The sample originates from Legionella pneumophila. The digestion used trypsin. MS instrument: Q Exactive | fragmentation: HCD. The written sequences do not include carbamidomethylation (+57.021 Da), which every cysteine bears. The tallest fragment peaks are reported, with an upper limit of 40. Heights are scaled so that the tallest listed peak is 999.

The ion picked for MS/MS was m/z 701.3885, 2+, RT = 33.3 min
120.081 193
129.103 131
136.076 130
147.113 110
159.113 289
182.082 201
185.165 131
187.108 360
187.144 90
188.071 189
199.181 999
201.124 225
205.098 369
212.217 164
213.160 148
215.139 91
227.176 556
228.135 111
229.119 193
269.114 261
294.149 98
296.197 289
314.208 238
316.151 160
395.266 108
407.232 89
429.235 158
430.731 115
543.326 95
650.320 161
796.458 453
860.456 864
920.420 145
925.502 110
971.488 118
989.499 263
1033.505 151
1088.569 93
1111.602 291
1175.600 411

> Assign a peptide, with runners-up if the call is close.
ILSVEPINELM[Oxidation]K
Match confidence: 0.99

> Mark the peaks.
129.10: y(1)-H2O, 147.11: y(1), 159.11: internal SV-CO, 187.11: internal SV, 199.18: a(2), 201.12: internal LS, 227.18: b(2), 228.14: internal IN, 229.12: internal VE, 294.15: y(2), 296.20: b(3)-H2O, 314.21: b(3), 316.15: internal SVE, 395.27: b(4)-H2O, 407.23: y(3), 429.24: internal LSVE, 430.73: y(7)++, 650.32: y(5), 796.46: y(7)-CH4SO, 860.46: y(7), 925.50: y(8)-CH4SO, 971.49: y(8)-H2O, 989.50: y(8), 1088.57: y(9), 1111.60: y(10)-CH4SO, 1175.60: y(10)

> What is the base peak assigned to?
m/z: 199.181 | Ion: a(2) | Description: the first 2 residues (IL), charge 1+, minus CO

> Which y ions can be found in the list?
y1, y2, y3, y5, y7, y8, y9 and y10.